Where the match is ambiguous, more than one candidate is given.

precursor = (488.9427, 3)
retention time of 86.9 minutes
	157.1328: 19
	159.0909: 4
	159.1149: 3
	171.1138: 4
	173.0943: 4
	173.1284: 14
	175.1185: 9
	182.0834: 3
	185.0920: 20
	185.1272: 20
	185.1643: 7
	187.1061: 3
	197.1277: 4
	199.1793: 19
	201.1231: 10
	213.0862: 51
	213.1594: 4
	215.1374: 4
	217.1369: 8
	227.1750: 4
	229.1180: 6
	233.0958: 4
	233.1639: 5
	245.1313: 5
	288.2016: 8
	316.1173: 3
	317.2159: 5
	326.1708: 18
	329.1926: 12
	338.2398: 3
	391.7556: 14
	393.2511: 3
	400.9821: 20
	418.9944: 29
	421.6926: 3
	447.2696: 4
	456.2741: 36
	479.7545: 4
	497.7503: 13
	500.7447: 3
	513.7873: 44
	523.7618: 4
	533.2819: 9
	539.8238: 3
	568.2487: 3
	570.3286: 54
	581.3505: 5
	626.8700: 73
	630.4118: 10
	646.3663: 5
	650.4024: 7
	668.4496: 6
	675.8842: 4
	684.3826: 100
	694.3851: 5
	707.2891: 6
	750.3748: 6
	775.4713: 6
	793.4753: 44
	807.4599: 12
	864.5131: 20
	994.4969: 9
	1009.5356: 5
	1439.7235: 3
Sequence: PDLIDEALLRPGR
Confidence in the match: almost certain, 99%
Next best: none in contention
PTMs: none
Chemical formula: C64H109N19O20
Mass error: -2.3 ppm
Bond coverage: 8 of 12
Protein's organism: Cricetulus griseus
Stretches of unproven order: A7-R10, P11-G12
Fragment assignments:
| m/z | ion |
|---|---|
| 157.1328 | int(AL-CO) |
| 175.1185 | y1 |
| 185.0920 | a2 |
| 185.1272 | int(AL) |
| 199.1793 | int(LI-CO) |
| 201.1231 | int(DL-CO) |
| 213.0862 | b2 |
| 227.1750 | int(LI) |
| 229.1180 | int(DL) |
| 326.1708 | b3 |
| 329.1926 | y3 |
| 391.7556 | y7++ |
| 447.2696 | y8-H2O++ |
| 456.2741 | y8++ |
| 513.7873 | y9++ |
| 570.3286 | y10++ |
| 581.3505 | y5-NH3 |
| 626.8700 | y11++ |
| 684.3826 | y12++ |
| 1009.5356 | y9-NH3 |

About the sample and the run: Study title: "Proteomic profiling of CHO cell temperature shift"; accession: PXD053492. Source species: Cricetulus griseus. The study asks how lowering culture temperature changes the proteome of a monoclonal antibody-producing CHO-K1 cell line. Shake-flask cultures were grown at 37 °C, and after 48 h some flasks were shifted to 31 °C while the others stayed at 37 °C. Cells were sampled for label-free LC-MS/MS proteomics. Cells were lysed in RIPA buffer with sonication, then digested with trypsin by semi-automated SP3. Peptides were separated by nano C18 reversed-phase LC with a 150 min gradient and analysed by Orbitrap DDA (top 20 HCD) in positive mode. The sample: strain: CHO-K1 (monoclonal antibody producing); material: cells; medium: SFM-II; treatment: temperature shift to 31 °C. Digestion was done with trypsin. How were the spectra acquired? On Orbitrap Eclipse, using HCD.